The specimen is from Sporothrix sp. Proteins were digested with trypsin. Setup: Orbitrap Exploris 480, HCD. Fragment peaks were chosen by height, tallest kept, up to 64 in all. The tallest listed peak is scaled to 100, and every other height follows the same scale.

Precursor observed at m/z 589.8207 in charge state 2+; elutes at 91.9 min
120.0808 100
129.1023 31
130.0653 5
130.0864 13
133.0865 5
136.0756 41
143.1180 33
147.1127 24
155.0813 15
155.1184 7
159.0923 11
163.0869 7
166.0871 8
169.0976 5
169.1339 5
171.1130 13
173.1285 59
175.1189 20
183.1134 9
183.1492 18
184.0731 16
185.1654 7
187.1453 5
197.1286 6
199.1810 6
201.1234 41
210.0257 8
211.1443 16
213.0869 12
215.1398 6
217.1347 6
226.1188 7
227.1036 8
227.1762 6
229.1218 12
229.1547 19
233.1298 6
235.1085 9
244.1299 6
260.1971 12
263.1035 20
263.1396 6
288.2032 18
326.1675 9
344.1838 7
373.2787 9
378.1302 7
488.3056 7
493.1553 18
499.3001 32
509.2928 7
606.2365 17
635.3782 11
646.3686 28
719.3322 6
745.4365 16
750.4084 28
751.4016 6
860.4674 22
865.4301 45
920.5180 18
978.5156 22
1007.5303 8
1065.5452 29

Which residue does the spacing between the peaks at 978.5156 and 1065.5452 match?
Gap of 87.0296 observed, consistent with residue mass 87.0320 for serine (S).

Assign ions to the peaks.
y1+ 147.1127, y2+ 260.1971, y3+ 373.2787, y4+ 488.3056, y5+ 635.3782, y6+ 750.4084, y7+ 865.4301, y8+ 978.5156, y9+ 1065.5452, b2+ 201.1234, y1-H2O+ 129.1023, y1-NH3+ 130.0864, b2-H2O+ 183.1134, a2+ 173.1285, DDF internal 378.1302, DDFD internal 493.1553, Imm-F 120.0808

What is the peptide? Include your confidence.
LSIDDFDLLK
Probability: 99%

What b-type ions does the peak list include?
b2.